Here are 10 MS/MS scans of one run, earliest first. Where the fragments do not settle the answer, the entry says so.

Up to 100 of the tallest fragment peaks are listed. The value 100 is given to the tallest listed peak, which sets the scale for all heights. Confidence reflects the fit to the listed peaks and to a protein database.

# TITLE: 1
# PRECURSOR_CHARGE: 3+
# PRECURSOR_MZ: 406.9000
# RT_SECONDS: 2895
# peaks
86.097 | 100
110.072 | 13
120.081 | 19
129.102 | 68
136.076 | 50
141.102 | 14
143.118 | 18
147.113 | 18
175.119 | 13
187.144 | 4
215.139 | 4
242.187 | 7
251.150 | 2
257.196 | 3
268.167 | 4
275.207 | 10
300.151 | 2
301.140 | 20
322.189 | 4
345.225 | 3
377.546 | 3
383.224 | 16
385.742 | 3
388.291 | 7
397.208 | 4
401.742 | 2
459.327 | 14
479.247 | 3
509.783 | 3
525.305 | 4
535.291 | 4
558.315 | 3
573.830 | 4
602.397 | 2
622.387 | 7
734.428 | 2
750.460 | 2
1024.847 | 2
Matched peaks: 147.113 is y1 | 275.207 is y2 | 388.291 is y3 | 459.327 is y4 | 622.387 is y5 | 750.460 is y6 | 525.305 is y9²⁺ | 573.830 is y10²⁺ | 129.102 is y1-H2O | 257.196 is y2-H2O | 141.102 is a2 | 242.187 is int. IK | 268.167 is int. PGL | 397.208 is int. PGLE | 86.097 is immonium L/I | 136.076 is immonium Y
Plausible peptides:
- APGLEQYAIKK selected as M+1 - 90%
Bonds covered: 8 of 10; Stretches of unproven order: G3-E5

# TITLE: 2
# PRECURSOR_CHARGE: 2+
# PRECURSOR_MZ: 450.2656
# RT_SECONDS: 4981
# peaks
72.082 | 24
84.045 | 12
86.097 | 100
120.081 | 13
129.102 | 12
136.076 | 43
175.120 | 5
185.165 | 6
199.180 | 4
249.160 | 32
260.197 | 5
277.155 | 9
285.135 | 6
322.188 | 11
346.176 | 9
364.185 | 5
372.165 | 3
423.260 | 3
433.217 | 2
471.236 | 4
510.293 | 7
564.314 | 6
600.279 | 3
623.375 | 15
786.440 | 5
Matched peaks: 260.197 is y2 | 423.260 is y3 | 510.293 is y4 | 623.375 is y5 | 786.440 is y6 | 277.155 is b2 | 129.102 is y1-H2O | 249.160 is a2 | 346.176 is int. YLS-H2O | 364.185 is int. YLS | 86.097 is immonium L/I | 136.076 is immonium Y
Plausible peptides:
- LYLSYIK - 45%
- LYISYLK - 45%
The I/L forms fit the peaks equally well.
Likely also present: HFSVEGQLEFR [z=3] - 175.120 is y1 | 285.135 is b2 | 322.188 is y2 | 372.165 is b3 | 471.236 is b4 | 564.314 is y4 | 600.279 is b5

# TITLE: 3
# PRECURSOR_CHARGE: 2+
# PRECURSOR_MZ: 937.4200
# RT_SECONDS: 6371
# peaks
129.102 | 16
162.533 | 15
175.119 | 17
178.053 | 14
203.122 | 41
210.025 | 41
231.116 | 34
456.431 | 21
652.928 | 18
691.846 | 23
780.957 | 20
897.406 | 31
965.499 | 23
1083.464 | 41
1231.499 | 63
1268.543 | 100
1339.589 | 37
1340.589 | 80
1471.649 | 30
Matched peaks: no ion series assigned
Plausible peptides: no peptide assigned

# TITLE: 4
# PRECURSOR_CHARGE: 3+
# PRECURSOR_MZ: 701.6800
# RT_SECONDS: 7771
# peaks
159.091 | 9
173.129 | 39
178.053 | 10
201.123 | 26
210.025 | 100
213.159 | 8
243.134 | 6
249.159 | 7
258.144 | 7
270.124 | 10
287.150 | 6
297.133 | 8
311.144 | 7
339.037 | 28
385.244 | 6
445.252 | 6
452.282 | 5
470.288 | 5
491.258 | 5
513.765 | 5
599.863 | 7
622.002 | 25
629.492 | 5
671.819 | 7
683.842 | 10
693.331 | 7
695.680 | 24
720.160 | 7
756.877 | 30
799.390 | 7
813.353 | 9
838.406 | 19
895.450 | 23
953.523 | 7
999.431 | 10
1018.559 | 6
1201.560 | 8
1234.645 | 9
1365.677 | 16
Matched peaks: 1018.559 is y8 | 1234.645 is y10 | 1365.677 is y11 | 756.877 is y12²⁺ | 838.406 is y13²⁺ | 258.144 is y2-H2O | 297.133 is b2-H2O | 287.150 is a2 | 695.680 is parent-H2O³⁺ | 159.091 is immonium W
Plausible peptides:
- QWLYFMDTYVRPVQEK - 90%
Bonds covered: 5 of 15; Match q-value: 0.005; Stretches of unproven order: Q1-L3, D7-T8, Y9-K16

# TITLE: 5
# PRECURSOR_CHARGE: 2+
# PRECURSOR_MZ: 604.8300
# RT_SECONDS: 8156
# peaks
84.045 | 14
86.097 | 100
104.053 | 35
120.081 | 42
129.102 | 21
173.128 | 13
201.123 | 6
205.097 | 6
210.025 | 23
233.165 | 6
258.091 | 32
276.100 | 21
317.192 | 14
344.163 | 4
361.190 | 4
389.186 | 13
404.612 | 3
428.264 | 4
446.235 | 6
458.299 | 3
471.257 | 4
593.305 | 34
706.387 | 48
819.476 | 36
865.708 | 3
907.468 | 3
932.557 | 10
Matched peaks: no ion series assigned
Plausible peptides: unknown

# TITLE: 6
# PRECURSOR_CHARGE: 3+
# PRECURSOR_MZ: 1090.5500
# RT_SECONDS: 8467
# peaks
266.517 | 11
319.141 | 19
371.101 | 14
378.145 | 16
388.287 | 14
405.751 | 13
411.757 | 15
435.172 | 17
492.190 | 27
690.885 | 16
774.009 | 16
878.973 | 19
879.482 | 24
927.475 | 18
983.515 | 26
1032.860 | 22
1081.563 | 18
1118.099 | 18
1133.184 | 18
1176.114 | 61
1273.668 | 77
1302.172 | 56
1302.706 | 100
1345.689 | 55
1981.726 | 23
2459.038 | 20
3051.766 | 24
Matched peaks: no ion series assigned
Plausible peptides: not identified

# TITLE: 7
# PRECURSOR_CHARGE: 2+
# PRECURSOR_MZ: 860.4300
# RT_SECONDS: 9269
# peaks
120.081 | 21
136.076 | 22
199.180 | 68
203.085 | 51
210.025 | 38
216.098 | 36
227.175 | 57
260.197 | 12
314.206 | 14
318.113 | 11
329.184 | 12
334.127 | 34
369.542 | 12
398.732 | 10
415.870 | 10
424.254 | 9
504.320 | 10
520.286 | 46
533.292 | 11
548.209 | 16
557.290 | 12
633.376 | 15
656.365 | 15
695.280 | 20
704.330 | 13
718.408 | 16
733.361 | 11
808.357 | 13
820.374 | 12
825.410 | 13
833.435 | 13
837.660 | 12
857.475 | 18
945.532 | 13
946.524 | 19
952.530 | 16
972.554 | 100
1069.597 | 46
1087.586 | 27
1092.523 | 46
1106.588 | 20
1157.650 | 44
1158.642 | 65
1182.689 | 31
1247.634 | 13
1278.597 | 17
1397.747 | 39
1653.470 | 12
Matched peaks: 548.209 is y4 | 695.280 is y5 | 808.357 is y6 | 1092.523 is y9 | 1278.597 is y10 | 227.175 is b2 | 314.206 is b3 | 424.254 is b4-H2O | 199.180 is a2 | 329.184 is int. LSQ | 120.081 is immonium F | 136.076 is immonium Y
Plausible peptides:
- LLSQWGNLIFHDYN - 95%
Bonds covered: 7 of 13; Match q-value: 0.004; Stretches of unproven order: G6-L8, H11-N14

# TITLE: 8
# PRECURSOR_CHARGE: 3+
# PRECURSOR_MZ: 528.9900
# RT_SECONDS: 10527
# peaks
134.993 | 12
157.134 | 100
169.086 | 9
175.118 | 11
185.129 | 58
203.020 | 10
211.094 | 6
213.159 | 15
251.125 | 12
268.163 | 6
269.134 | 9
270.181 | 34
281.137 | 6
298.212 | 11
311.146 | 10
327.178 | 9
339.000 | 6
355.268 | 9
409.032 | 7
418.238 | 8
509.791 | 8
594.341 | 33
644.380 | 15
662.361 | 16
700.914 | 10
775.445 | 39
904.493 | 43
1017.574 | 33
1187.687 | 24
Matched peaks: 175.118 is y1 | 418.238 is y3 | 662.361 is y5 | 775.445 is y6 | 904.493 is y7 | 1017.574 is y8 | 1187.687 is y10 | 594.341 is y10²⁺ | 185.129 is b2 | 298.212 is b3 | 157.134 is a2 | 213.159 is int. LV | 270.181 is int. LVG
Plausible peptides:
- AILVGLIEIMLKDR selected as M+1 - 90%
Bonds covered: 9 of 13; Stretches of unproven order: A1-I2, G5-L6, M10-L11, K12-D13

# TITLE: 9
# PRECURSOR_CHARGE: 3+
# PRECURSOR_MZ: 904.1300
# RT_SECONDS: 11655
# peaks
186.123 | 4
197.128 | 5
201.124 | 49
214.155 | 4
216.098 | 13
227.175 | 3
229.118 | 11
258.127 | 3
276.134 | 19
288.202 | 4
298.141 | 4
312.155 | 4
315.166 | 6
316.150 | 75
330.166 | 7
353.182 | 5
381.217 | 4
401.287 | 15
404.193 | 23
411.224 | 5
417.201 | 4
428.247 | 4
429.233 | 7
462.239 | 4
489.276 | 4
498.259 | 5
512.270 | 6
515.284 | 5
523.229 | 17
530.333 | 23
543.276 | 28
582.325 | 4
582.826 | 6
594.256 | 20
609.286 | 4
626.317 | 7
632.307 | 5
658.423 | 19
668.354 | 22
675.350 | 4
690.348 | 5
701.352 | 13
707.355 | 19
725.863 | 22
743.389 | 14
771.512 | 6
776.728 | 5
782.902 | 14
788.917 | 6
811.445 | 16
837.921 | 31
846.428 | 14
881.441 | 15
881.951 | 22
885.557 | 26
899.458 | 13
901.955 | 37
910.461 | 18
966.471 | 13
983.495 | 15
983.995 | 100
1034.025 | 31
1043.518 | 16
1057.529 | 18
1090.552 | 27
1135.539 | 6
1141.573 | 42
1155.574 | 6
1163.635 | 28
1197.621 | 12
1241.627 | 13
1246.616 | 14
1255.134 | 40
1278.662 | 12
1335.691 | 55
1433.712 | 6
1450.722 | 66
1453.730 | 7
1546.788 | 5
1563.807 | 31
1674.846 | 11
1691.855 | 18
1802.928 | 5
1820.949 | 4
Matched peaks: no ion series assigned
Plausible peptides: not identified

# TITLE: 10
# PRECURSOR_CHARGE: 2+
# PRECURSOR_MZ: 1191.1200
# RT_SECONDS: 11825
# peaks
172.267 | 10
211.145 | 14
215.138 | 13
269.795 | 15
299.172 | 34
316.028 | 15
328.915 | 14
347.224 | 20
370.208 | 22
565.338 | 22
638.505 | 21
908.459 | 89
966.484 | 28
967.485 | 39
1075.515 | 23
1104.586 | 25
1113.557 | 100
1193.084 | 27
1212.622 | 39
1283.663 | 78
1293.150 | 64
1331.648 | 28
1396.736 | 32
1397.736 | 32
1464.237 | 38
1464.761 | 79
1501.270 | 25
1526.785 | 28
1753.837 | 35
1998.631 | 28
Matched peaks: no ion series assigned
Plausible peptides: no peptide assigned

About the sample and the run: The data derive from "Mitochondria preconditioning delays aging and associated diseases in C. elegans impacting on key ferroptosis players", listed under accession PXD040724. The sample under study is from Caenorhabditis elegans. The enzyme used for digestion was trypsin. The instrument was Q Exactive.